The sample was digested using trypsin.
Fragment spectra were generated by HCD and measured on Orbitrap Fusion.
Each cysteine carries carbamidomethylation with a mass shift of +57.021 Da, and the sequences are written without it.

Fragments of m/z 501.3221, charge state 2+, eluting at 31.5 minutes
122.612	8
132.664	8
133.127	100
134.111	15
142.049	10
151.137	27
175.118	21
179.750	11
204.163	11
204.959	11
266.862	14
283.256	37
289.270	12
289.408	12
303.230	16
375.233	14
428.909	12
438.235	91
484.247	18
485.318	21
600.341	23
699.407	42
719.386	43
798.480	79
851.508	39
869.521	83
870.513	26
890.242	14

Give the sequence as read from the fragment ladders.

Converting the precursor at m/z 501.3221 (2+) to neutral mass gives 1000.630 Da.

From the C-terminus, the y series, with water plus one proton (19.018) as its origin:
y1 151.137: +132.119 = K(+4.03)
y2 283.256: +132.119 = K(+4.03)
y4 485.318: +202.062 = a gap consistent with A + M, or D + S
y5 600.341: +115.023 = D
y6 699.407: +99.066 = V
y7 798.480: +99.073 = V
y8 869.521: +71.041 = A
The last y ion falls 132.12 short of MH+, which corresponds to K(+4.03)

For the b series, read from the N-terminus and start from a proton (1.007):
b(n) 204.163: +203.156 = a gap of unknown composition
b(n) 303.230: +99.067 = V
b(n) 719.386: +416.156 = a gap of unknown composition
b(n) 851.508: +132.122 = K(+4.03)
Remaining mass between the last b ion and MH+ - H2O: 132.12 = K(+4.03)

These singly charged ions give only part of the sequence: K(+4.03)AVVD(202.062 Da)K(+4.03)K(+4.03).

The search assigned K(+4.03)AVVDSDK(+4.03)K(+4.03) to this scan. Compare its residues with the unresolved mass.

202.062 Da is SD, whose residues add up to 202.059.
Its calculated mass is 1000.631 Da, and the precursor gives 1000.630.

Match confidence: 99%
What each peak is: 133.13 is y1-H2O+; 869.52 is y8+; 798.48 is y7+; 719.39 is b7+; 699.41 is y6+; 851.51 is b8+; 283.26 is y2+; 151.14 is y1+; 600.34 is y5+; 485.32 is y4+; 303.23 is b3+; 134.11 is y1-NH3+; 204.16 is b2+